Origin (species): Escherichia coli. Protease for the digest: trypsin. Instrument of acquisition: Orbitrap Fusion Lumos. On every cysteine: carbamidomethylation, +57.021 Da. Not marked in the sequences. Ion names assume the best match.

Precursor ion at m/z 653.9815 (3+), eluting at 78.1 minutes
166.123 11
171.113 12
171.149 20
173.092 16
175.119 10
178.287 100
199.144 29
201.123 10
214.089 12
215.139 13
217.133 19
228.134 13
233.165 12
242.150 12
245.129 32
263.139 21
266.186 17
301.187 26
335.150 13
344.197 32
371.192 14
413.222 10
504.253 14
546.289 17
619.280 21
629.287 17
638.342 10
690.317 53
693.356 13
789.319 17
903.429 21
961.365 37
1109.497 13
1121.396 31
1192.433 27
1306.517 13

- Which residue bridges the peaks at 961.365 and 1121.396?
  The gap equals 160.031 and corresponds to cysteine (C) with carbamidomethylation, which has a residue mass of 160.031.

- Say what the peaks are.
  - 171.149: a2
- 175.119: y1
- 199.144: b2
- 335.150: y2
- 344.197: int(PFV)
- 629.287: y4
- 789.319: y5
- 961.365: y7
- 1121.396: y8
- 1192.433: y9

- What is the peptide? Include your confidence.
  VVIPFVIACGDCFFCR
Est. probability: 0.99

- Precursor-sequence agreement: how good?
  Compared with the calculated m/z (653.9808), the error amounts to +1.1 ppm.

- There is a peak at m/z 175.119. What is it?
  Peak at m/z 175.119, assigned y1: the last residue (R), charge 1+.

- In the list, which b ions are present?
  b2.

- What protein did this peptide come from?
  Uncharacterized zinc-type alcohol dehydrogenase-like protein YbdR (ybdR, P77316), residues 82 to 97.